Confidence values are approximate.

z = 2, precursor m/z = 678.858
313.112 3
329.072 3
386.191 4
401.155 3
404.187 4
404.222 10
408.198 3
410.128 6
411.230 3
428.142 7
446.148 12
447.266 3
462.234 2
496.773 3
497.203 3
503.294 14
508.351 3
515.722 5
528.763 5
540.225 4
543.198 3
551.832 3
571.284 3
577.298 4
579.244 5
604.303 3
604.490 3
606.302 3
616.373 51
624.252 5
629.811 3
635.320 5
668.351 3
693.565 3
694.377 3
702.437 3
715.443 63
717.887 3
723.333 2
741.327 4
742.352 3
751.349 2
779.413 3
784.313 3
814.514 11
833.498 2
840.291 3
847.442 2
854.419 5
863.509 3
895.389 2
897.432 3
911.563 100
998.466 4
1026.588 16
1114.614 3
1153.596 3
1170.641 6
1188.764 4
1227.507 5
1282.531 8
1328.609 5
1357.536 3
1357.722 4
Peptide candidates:
- N(deam)AGSDPVVIVSAAR (98%)
Mods: deamidation on N1
Share of listed intensity explained: 65%
Cleavages seen: 8 of 13
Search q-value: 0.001
From protein: Acetyl-CoA acetyltransferase, cytosolic (Acat2, Q8CAY6)
Location: 2-15
Taxon: Mus musculus
Neutral mass: 1355.701 Da
Order not shown by the fragments: N1-A2, G3-S4, S11-R14
Peak assignments: 404.222 is y4, 503.294 is y5, 616.373 is y6, 715.443 is y7, 814.514 is y8, 911.563 is y9, 1026.588 is y10, 1170.641 is y12, 446.148 is b5, 543.198 is b6, 741.327 is b8, 854.419 is b9, 313.112 is b4-H2O, 428.142 is b5-H2O, 624.252 is b7-H2O, 723.333 is b8-H2O

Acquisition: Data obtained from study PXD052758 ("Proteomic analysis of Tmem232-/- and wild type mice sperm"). The sample analysed here came from Mus musculus. Experimental condition: material: sperm from caudal epididymis; time: 8 weeks old; multiplexed genotypes: Tmem232 knockout and wild type. Digestion protease: trypsin. Spectrometer: timsTOF Pro. Peaks come from MaxQuant's processed lists, in which most multiply charged fragments are given as 1+.